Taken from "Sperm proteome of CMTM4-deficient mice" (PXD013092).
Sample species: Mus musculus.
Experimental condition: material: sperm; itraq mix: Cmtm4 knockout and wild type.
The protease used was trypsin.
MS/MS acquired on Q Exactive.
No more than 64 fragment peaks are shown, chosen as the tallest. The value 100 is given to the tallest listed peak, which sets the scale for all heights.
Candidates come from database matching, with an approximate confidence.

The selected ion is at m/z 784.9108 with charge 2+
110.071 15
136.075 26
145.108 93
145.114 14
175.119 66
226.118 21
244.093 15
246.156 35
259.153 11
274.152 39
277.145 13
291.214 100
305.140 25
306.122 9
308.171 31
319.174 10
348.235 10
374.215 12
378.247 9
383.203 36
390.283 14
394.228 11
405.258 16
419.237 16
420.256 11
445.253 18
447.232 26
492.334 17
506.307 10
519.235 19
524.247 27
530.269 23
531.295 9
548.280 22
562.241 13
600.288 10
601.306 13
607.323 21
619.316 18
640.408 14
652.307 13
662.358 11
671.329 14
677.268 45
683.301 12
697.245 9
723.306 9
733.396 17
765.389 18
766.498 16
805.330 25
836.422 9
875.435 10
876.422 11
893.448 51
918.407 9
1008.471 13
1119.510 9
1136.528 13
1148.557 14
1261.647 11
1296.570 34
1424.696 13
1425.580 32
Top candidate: [+144.1021]-YLGETQANQEK[+144.1021], 99%
Formula: C62[13C]6H109N17[15N]2O23; Precursor mass error: -1.0 ppm; Intensity explained: 26%; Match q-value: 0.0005; Organism: Mus musculus; Measured neutral mass: 1567.807 Da; Order taken from the database: G3-E4, T5-Q6, N8-Q9
Peak identities: 291.214 y1+, 420.256 y2+, 662.358 y4+, 733.396 y5+, 1148.557 y9+, 1261.647 y10+, 308.171 b1+, 607.323 b4+, 836.422 b6+, 531.295 y3-NH3+, 136.075 imm. Y, 145.108 tag ion